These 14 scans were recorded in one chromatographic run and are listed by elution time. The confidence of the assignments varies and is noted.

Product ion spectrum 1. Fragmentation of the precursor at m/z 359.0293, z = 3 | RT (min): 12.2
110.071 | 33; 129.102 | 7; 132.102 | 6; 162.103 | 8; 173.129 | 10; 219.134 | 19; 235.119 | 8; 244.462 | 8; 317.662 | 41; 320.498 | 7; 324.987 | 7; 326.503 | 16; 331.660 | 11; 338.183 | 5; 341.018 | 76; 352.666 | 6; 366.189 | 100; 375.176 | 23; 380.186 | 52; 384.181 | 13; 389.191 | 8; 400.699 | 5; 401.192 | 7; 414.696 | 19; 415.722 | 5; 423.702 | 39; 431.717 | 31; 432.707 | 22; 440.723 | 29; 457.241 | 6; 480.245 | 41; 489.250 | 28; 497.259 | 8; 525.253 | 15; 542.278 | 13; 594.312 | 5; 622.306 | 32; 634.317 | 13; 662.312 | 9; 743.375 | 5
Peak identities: no ion series assigned
Candidates, best first: unknown

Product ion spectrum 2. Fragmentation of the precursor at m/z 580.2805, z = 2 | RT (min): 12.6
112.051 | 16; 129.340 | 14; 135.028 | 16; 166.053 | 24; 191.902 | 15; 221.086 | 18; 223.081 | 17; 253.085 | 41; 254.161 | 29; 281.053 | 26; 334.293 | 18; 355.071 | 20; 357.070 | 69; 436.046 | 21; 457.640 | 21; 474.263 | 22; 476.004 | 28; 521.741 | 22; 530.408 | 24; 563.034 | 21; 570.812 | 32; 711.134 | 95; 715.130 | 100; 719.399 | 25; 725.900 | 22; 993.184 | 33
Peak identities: y1 166.053 | y2 253.085 | b2 254.161 | b6 719.399 | b4-H2O 474.263
Candidates, best first:
  RPHTLNSTSM[Oxidation] [80%]

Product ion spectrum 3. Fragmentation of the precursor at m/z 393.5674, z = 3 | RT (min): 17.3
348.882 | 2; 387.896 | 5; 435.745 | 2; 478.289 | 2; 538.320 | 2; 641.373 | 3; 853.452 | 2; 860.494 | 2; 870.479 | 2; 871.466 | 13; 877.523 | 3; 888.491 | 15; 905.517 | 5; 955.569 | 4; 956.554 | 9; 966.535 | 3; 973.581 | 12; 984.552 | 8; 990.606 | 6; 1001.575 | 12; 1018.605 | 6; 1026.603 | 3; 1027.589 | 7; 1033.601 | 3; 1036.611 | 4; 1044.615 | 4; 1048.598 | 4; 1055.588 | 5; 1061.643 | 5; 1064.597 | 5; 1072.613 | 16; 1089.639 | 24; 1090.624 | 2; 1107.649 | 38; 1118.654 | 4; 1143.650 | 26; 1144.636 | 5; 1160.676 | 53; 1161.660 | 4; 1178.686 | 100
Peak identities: y6 641.373 | b4 538.320 | b7 905.517 | b8 1018.605 | b9 1089.639 | y9-NH3 1033.601 | b7-NH3 888.491 | b8-NH3 1001.575 | b9-NH3 1072.613 | a7 877.523 | a8 990.606 | a9 1061.643 | precursor 1178.686
Candidates, best first:
  QPRRPRNLAA [90%]

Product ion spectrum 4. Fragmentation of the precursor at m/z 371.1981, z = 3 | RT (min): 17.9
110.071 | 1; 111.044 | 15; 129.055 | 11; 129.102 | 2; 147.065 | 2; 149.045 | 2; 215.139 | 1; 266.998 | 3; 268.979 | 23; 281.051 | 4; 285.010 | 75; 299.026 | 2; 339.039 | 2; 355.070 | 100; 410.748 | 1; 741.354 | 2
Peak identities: no ion series assigned
Candidates, best first: unassigned

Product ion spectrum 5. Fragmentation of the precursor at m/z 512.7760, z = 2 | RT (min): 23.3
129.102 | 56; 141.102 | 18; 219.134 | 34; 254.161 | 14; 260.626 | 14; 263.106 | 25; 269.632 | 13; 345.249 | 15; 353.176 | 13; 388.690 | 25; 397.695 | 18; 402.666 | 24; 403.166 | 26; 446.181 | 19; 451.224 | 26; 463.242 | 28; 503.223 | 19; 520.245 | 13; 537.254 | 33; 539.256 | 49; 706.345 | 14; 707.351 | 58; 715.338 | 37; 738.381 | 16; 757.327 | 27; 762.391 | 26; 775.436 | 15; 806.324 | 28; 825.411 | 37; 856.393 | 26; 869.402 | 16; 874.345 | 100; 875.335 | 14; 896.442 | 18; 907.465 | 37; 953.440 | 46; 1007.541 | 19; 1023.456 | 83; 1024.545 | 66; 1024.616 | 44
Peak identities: no ion series assigned
Candidates, best first: none found

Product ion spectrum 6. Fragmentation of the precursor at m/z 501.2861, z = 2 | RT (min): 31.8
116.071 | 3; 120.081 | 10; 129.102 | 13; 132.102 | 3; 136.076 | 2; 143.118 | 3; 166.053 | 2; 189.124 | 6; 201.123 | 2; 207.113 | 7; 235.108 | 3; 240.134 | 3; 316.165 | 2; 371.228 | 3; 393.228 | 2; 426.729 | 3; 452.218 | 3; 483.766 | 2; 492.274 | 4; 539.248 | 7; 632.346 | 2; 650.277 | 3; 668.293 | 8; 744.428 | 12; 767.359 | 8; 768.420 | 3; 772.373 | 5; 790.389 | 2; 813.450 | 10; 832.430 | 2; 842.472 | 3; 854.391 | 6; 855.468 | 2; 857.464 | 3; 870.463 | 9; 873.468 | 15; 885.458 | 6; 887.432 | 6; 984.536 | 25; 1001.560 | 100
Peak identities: y1 132.102 | y2 189.124 | y8 744.428 | y9 873.468 | b3 371.228 | b8 813.450 | b9 870.463 | y9-H2O 855.468 | b2-H2O 240.134 | b9-H2O++ 426.729 | a9 842.472 | precursor-H2O++ 492.274 | precursor 1001.560
Candidates, best first:
  KELKDAGAGL [85%]
  KELDKAQGL [10%]

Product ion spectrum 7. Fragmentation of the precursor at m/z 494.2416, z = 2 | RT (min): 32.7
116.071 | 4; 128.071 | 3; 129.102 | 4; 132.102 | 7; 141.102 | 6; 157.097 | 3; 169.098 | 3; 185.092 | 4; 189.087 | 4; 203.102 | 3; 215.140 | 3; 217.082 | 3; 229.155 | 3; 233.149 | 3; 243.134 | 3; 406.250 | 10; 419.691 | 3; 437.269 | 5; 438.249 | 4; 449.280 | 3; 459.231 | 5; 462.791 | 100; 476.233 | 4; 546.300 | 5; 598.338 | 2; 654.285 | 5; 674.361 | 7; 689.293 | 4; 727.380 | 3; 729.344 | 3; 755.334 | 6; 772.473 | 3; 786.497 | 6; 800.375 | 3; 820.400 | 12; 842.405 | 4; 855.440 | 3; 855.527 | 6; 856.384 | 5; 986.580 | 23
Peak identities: no ion series assigned
Candidates, best first: unassigned

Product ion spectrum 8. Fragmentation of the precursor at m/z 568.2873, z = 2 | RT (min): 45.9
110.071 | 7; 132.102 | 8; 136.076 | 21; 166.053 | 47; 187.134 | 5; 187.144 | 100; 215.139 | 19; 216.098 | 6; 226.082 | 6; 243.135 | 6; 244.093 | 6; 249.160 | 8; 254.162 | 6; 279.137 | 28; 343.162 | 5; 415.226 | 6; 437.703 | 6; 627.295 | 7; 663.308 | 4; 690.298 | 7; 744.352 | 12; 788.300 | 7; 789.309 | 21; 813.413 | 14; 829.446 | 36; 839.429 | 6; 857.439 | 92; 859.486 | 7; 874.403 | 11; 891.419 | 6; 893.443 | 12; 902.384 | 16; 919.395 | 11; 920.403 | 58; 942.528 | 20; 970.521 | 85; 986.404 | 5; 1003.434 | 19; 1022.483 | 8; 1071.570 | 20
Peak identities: y1 166.053 | y2 279.137 | y7 893.443 | y8 1022.483 | b2 243.135 | b6 744.352 | b7 857.439 | b8 970.521 | b7-H2O 839.429 | a2 215.139 | a7 829.446 | a8 942.528
Candidates, best first:
  IEDRETIIM[Oxidation] [95%]

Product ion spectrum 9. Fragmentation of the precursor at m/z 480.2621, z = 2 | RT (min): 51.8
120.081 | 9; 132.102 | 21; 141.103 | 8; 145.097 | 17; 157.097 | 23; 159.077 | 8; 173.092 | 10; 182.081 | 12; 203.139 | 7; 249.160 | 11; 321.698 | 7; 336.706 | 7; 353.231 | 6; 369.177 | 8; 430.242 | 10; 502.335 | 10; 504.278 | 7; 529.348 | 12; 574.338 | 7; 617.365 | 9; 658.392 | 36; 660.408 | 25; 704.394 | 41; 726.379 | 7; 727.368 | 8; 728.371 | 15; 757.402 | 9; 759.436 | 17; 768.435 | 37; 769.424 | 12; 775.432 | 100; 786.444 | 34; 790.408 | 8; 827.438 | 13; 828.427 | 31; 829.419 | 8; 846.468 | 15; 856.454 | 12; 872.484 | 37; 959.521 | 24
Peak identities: y1 132.102 | y4 502.335 | y5 617.365 | y6 704.394 | y8 872.484 | b2 159.077 | b7 727.368 | b8 828.427 | precursor 959.521
Candidates, best first:
  SAPSDLRTI [98%]

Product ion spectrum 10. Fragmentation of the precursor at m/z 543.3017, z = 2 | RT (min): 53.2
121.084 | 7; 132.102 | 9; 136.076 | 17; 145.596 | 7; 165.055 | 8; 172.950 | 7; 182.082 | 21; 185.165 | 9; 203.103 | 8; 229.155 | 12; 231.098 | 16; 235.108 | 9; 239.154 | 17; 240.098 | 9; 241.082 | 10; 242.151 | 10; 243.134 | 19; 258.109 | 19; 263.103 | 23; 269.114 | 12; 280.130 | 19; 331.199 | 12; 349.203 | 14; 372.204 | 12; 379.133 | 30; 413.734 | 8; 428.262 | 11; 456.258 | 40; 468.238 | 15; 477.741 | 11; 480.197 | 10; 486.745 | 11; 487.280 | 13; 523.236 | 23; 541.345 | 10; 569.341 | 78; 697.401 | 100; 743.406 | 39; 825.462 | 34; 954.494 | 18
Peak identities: y1 132.102 | b4 456.258 | b5 569.341 | b6 697.401 | b6++ 349.203 | b7 825.462 | b8 954.494 | y2-H2O 243.134 | a4 428.262 | a5 541.345 | internal QE-H2O 240.098 | internal IQ 242.151 | internal QE 258.109
Candidates, best first:
  REAVIQQEL [85%]

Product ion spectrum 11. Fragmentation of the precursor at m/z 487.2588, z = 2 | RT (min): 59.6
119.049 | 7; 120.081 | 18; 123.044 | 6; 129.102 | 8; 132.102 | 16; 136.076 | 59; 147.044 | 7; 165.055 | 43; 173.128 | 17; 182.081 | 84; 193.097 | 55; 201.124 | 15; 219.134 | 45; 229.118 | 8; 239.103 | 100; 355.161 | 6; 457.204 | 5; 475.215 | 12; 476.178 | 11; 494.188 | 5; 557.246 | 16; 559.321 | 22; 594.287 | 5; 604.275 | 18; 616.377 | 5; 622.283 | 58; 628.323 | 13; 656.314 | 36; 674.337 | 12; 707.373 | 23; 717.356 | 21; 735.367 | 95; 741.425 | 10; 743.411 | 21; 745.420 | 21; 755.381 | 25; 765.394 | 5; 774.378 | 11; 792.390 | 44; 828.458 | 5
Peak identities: y1 132.102 | y2 219.134 | b5 557.246 | b6 656.314 | b7 755.381 | y2-H2O 201.124 | a6 628.323 | F immonium 120.081
Candidates, best first:
  FSHGQVVSL [90%]
Further peaks fit a co-eluting peptide: KSDGSFIGY, charge 2, m/z 487.24; its peaks: y1 182.081 | y2 239.103 | b5 475.215 | b6 622.283 | b7 735.367 | b8 792.390

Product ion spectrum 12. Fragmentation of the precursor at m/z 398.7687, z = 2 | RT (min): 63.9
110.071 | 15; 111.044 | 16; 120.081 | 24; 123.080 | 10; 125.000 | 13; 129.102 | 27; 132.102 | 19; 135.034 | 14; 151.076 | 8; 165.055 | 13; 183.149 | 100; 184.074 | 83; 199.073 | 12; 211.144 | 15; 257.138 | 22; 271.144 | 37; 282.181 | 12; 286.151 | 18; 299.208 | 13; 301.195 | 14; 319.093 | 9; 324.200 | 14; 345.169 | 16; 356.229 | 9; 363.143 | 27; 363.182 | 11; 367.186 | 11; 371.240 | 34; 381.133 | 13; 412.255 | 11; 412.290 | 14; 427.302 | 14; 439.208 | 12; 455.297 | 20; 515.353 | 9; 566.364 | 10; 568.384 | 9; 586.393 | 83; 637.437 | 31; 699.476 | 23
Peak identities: y1 132.102 | y5 515.353 | y6 586.393 | y7 699.476 | b2 211.144 | b3 282.181 | b6 566.364 | a2 183.149 | internal AKV 299.208 | internal AKVG 356.229 | internal IAKV 412.290
Candidates, best first:
  PIAKVGVL [90%]

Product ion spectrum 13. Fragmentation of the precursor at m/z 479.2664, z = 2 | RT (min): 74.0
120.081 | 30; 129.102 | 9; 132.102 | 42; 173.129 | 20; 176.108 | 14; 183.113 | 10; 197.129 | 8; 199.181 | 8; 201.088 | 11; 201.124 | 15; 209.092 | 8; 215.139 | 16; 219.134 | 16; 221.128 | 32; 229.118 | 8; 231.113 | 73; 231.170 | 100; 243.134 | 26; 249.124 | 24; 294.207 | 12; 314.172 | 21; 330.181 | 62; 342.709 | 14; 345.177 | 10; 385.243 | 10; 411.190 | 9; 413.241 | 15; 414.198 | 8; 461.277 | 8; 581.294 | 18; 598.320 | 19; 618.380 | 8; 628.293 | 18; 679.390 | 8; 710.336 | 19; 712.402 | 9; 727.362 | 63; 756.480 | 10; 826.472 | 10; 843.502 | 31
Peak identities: y1 132.102 | y2 231.170 | b2 243.134 | b3 314.172 | b4 413.241 | b6 598.320 | b7 727.362 | b6-NH3 581.294 | b7-NH3 710.336 | a2 215.139 | a4 385.243 | internal VANE 414.198
Candidates, best first:
  IEAVANEVL [98%]

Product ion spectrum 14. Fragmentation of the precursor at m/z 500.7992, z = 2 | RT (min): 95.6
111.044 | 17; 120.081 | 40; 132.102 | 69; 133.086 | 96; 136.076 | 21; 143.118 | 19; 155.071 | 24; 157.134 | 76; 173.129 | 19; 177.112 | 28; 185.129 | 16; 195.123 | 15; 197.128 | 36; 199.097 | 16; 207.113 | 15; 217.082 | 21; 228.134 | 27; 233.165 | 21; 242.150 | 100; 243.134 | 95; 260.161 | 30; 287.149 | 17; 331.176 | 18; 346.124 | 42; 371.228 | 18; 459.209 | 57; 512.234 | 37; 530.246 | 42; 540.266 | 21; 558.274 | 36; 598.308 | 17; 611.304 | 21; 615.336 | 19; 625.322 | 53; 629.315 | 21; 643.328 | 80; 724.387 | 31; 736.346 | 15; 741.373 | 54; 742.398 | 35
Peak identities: no ion series assigned
Candidates, best first: unassigned

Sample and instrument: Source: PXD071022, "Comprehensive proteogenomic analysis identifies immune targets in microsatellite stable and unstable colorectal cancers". The sample originates from Homo sapiens. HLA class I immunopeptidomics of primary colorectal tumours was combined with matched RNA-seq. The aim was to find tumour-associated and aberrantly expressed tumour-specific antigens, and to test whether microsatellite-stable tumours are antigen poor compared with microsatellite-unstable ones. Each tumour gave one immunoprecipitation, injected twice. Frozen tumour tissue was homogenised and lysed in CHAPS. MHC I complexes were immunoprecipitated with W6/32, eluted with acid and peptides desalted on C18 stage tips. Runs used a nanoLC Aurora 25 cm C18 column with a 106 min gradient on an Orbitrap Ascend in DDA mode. Digestion: none; peptides measured without protease treatment. Acquisition instrument: Orbitrap Ascend.